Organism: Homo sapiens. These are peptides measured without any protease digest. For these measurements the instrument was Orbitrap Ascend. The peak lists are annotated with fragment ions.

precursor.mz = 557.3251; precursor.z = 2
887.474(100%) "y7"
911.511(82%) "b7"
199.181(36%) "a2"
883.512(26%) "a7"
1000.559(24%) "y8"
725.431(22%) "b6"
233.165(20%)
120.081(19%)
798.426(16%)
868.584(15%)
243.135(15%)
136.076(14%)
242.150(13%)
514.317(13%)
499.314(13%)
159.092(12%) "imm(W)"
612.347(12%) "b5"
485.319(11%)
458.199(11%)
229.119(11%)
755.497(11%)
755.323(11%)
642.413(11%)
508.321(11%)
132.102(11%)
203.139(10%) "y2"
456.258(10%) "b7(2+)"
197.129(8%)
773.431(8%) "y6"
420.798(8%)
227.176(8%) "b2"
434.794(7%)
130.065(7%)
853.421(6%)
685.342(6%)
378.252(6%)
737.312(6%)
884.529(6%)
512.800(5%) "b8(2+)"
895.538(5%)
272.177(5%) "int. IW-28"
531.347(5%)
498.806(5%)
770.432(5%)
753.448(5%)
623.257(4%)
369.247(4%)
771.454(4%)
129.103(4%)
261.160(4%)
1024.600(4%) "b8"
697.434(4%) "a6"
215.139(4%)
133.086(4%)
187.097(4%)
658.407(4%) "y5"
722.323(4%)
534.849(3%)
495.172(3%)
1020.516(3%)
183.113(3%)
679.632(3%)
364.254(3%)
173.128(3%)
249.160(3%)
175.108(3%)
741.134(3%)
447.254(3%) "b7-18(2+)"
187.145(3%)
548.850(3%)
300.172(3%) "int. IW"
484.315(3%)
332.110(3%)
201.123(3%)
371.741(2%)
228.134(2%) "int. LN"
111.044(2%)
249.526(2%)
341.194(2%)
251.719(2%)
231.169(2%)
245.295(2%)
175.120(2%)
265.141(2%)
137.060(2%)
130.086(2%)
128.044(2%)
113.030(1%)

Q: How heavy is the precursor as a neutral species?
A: The neutral mass is 1112.636 Da, from (m/z − 1.00728) × 2.

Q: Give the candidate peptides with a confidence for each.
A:
  LLNDRIWLA, 99%

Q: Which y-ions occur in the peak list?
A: y2, y5, y6, y7 and y8.

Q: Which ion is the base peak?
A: What appears at m/z 887.474 is y7, namely the last 7 residues (NDRIWLA), charge 1+.

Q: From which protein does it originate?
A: Zinc finger SWIM domain-containing protein 1 (ZSWIM1, Q9BR11), residues 234 to 242.